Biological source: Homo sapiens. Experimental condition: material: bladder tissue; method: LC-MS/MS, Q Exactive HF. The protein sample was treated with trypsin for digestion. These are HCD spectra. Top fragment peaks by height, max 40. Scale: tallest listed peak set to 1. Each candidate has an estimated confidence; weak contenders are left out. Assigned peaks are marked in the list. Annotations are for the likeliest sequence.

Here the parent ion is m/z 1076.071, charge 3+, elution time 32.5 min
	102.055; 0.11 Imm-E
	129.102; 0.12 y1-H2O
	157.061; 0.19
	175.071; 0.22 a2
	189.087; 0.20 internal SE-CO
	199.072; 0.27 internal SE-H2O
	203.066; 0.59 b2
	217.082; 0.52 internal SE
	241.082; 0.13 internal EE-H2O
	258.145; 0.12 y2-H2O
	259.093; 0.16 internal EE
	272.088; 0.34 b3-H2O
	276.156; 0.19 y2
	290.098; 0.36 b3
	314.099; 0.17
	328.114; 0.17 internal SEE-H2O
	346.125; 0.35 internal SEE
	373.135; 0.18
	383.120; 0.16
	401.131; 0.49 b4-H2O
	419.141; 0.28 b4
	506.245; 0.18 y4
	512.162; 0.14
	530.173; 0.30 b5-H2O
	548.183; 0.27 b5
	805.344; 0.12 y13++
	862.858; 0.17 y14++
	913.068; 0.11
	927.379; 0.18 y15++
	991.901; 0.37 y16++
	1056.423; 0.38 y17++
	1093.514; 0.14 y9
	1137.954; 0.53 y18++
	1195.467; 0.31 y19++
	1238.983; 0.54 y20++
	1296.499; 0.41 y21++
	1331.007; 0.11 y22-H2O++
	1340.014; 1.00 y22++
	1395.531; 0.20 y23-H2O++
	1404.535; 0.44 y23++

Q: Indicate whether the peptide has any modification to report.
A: Modifications to report: none.

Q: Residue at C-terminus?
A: Lysine, K.

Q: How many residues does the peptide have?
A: It has 27 residues.

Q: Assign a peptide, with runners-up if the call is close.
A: SDSEESDSDYEEEDEEEESSRQETEEK
Confidence in the match: almost certain